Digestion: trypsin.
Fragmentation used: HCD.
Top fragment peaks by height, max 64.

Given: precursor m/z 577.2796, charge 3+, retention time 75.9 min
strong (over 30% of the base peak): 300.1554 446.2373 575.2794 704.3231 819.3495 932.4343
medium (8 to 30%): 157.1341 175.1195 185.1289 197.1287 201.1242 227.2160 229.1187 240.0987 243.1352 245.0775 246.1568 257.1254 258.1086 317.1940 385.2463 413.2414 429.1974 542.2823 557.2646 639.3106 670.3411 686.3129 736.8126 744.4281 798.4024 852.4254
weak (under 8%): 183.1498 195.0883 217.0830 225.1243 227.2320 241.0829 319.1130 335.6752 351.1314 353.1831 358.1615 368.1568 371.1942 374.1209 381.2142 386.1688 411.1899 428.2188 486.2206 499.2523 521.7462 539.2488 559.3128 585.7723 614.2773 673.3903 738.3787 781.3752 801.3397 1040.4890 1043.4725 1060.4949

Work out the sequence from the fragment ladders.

The precursor m/z of 577.2796 at charge 3+ translates to a neutral mass of 1728.817 Da.

y ladder, read from the C-terminal end, beginning with water plus a proton (19.018):
y1 175.1195: +156.1017 = R
y2 246.1568: +71.0373 = A
y3 317.1940: +71.0372 = A
y4 446.2373: +129.0433 = E
y5 575.2794: +129.0421 = E
y6 704.3231: +129.0437 = E
y7 819.3495: +115.0264 = D
y8 932.4343: +113.0848 = L/I
y9 1060.4949: +128.0606 = Q
Final y -> MH+: 669.33 = a gap (residues unknown)

b ions: N-terminus first, starting mass one proton (1.007):
b2 185.1289: +184.1216 = perhaps A + L/I (order unknown)
b3 300.1554: +115.0265 = D
b4 413.2414: +113.0860 = L/I
b5 542.2823: +129.0409 = E
b6 670.3411: +128.0588 = Q
b7 798.4024: +128.0613 = Q

Result: [gap 184.1216]DLEQQLDEEEAAR, incomplete where a mass is shown. Mass does not tell L from I, so L stands for either.

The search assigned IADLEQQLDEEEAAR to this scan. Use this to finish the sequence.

184.1216 = IA (calculated 184.121)
Its calculated mass is 1728.817 Da, and the precursor gives 1728.817.

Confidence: 0.99
Ions assigned: a2 at 157.1341, y1 at 175.1195, b2 at 185.1289, DL-CO internal at 201.1242, DE-CO internal at 217.0830, LE-H2O internal at 225.1243, DL internal at 229.1187, EQ-H2O internal at 240.0987, LE internal at 243.1352, DE internal at 245.0775, y2 at 246.1568, QQ internal at 257.1254, EQ internal at 258.1086, b3 at 300.1554, y3 at 317.1940, LEQ-H2O internal at 353.1831, DLE internal at 358.1615, EQQ-H2O internal at 368.1568, LEQ internal at 371.1942, DEE internal at 374.1209, a4 at 385.2463, EQQ internal at 386.1688, b4 at 413.2414, ADLE internal at 429.1974, y4 at 446.2373, DLEQ internal at 486.2206, LEQQ internal at 499.2523, y9-H2O++ at 521.7462, b5 at 542.2823, y5-H2O at 557.2646, y5 at 575.2794, y10-H2O++ at 585.7723, b6 at 670.3411, y6-H2O at 686.3129, y6 at 704.3231, b7-NH3 at 781.3752, b7 at 798.4024, y7-H2O at 801.3397, y7 at 819.3495, y8 at 932.4343, y9-NH3 at 1043.4725, y9 at 1060.4949